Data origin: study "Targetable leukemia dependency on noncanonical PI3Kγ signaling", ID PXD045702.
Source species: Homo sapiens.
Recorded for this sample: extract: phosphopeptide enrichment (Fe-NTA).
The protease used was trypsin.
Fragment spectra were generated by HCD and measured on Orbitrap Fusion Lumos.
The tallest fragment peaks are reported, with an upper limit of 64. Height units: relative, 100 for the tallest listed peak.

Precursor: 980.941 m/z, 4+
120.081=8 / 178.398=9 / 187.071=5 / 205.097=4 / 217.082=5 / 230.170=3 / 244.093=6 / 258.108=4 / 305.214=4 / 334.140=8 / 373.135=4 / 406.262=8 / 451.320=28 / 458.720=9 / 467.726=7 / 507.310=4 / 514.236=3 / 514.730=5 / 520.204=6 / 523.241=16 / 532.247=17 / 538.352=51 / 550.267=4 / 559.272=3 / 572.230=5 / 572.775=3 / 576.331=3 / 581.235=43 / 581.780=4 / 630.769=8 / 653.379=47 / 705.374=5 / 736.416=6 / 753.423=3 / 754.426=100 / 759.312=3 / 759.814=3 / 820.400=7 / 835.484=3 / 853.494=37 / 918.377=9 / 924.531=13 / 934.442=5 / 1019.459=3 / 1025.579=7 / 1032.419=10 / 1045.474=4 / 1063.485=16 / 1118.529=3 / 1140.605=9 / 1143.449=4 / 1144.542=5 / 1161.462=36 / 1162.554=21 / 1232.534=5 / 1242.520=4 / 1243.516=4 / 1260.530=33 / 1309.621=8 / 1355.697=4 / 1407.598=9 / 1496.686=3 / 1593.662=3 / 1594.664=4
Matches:
1. (tmtpro)-TTS(ph)EDNEVFGEADANQNNGTSSQDTAVTDSK(tmtpro) (confidence 95%)
Modified residues: a TMTpro tag on the N-terminus, phosphorylation on S3 and a TMTpro tag on K31; Formula: C143[13C]14H249N40[15N]4O70P; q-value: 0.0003; Organism: Homo sapiens; Precursor neutral mass: 3919.735 Da
Ions assigned: 120.081 [imm. F] | 187.071 [internal GE] | 205.097 [internal FG] | 217.082 [internal DT] | 244.093 [internal NE] | 258.108 [internal GEA] | 305.214 [whole tag] | 334.140 [internal FGE] | 373.135 [internal GEAD] | 406.262 [b1] | 451.320 [y1] | 507.310 [b2] | 538.352 [y2] | 576.331 [b3-H3PO4] | 653.379 [y3] | 705.374 [b4-H3PO4] | 736.416 [y4-H2O] | 754.426 [y4] | 820.400 [b5-H3PO4] | 835.484 [y5-H2O] | 853.494 [y5] | 918.377 [b5] | 924.531 [y6] | 934.442 [b6-H3PO4] | 1025.579 [y7] | 1032.419 [b6] | 1063.485 [b7-H3PO4] | 1140.605 [y8] | 1143.449 [b7-H2O] | 1161.462 [b7] | 1162.554 [b8-H3PO4] | 1232.534 [a8] | 1242.520 [b8-H2O] | 1243.516 [b8-H2O isotope] | 1260.530 [b8] | 1309.621 [b9-H3PO4] | 1355.697 [y10] | 1407.598 [b9] | 1593.662 [b11] | 1594.664 [b11 isotope]